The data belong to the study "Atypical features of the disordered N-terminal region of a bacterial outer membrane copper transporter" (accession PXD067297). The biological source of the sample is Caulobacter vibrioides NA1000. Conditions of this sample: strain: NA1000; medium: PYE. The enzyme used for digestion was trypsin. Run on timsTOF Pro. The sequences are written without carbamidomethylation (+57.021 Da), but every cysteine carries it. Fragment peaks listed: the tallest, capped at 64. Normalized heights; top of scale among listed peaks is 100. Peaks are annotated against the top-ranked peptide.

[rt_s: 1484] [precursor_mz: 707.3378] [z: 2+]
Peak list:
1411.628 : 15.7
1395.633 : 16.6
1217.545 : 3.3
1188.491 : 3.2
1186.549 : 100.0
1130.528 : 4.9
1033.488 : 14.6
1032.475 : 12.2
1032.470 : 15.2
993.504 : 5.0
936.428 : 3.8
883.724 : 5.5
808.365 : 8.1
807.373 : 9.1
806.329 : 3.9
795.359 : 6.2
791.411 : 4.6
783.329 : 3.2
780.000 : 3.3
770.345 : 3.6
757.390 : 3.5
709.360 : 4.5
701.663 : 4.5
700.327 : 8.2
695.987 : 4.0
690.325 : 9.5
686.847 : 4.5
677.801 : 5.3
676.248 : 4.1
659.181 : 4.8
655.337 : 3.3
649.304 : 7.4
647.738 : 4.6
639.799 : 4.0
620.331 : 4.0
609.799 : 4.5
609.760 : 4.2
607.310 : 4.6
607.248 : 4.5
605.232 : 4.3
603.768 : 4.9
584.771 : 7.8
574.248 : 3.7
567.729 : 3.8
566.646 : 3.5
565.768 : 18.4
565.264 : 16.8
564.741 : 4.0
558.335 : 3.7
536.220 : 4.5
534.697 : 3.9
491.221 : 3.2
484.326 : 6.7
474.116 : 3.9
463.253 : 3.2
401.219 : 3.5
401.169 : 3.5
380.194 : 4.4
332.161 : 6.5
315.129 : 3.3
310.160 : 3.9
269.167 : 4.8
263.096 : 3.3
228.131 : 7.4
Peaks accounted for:
mz,ion
536.220,y4
607.248,y5
807.373,y7
1032.475,y10
565.264,y11++
1186.549,y12
228.131,b2
607.310,b7
993.504,b11
584.771,y12-H2O++
649.304,y13-NH3++
380.194,int. QGPP
565.768,y11++ isotope
Rank 1: VQGPPGATVADMDR, 99%
Elemental formula: C58H96N18O21S | Calculated mass: 1412.6718 Da | Precursor error: -7.6 ppm | Intensity explained: 43% | Backbone bonds with an ion: 7 of 13 | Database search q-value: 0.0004 | Source protein: Cation/multidrug efflux pump AcrB (acrB, A0A0H3CCS3) | Observed mass: 1412.661 Da | Order taken from the database: V1-Q2, P5-A7, T8-V9, M12-R14